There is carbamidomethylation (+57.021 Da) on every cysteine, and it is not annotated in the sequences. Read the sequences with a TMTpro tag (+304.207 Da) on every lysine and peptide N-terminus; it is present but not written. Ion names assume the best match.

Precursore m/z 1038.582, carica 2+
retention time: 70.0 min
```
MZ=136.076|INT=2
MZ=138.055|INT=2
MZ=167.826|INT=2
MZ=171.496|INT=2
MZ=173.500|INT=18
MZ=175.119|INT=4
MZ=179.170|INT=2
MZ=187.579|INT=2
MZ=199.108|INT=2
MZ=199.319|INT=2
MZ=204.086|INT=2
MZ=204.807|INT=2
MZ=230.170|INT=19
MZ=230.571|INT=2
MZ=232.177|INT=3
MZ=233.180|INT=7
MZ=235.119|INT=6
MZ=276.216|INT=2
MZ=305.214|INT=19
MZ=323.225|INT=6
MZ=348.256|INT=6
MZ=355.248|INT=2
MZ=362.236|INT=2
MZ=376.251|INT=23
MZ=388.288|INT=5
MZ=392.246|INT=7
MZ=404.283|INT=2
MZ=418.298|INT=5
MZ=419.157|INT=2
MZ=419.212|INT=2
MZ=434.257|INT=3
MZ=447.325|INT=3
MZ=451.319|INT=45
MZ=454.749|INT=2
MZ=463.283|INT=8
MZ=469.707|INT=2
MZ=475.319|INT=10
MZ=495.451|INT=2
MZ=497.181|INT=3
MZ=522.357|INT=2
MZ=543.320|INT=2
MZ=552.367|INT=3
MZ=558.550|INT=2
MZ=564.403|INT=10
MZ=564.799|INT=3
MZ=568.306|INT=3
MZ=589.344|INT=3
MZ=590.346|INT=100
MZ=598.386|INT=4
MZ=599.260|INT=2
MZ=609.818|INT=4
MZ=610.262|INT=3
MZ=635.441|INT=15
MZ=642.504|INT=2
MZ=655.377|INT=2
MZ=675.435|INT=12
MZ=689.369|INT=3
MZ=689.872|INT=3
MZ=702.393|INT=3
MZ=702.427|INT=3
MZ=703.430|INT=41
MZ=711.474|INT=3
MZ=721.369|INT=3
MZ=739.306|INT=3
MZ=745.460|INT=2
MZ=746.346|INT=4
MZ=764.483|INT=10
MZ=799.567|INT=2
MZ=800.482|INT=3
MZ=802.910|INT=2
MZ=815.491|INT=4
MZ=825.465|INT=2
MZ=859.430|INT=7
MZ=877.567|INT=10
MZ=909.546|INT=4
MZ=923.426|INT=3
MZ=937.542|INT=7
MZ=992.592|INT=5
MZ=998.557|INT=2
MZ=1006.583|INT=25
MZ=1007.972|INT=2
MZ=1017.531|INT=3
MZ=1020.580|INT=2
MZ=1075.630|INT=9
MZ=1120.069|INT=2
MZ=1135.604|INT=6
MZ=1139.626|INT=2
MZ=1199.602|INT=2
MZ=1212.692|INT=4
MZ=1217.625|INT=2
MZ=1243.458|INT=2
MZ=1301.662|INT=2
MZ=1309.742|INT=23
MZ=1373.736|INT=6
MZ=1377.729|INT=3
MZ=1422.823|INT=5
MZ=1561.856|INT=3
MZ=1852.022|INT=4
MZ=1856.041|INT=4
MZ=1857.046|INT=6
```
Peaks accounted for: 235.119 internal-PH, 305.214 whole tag, 348.256 a1, 376.251 b1, 447.325 a2, 451.319 y1, 475.319 b2, 497.181 internal-PHM(+15.99)D, 564.403 y2, 590.346 b3, 610.262 internal-PHM(+15.99)DI, 635.441 y3, 675.435 a4, 703.430 b4, 721.369 b10++, 739.306 internal-PHM(+15.99)DIE, 764.483 y4, 800.482 b5, 877.567 y5, 909.546 a6, 937.542 b6, 992.592 y6, 1006.583 prec-CH4SO++, 1020.580 b7-CH4SO, 1075.630 y7-CH4SO, 1135.604 b8-CH4SO, 1139.626 y7, 1199.602 b8, 1212.692 y8-CH4SO, 1309.742 y9-CH4SO, 1373.736 y9, 1377.729 b10-CH4SO, 1422.823 y10-CH4SO, 1561.856 b12-CH4SO
Top candidate: AVDIPHM(+15.99)DIEALK [secure]
Modifications: oxidation on M7
Elemental formula: C80[13C]14H156N18[15N]4O27S
Theoretical neutral mass: 2075.1582 Da
Matched intensity: 66%
Observed mass: 2075.149 Da

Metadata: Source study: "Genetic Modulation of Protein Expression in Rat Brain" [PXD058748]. Species sampled: Rattus norvegicus. The peptides result from digestion with trypsin. Mass spectrometer Orbitrap Fusion, fragmentation HCD.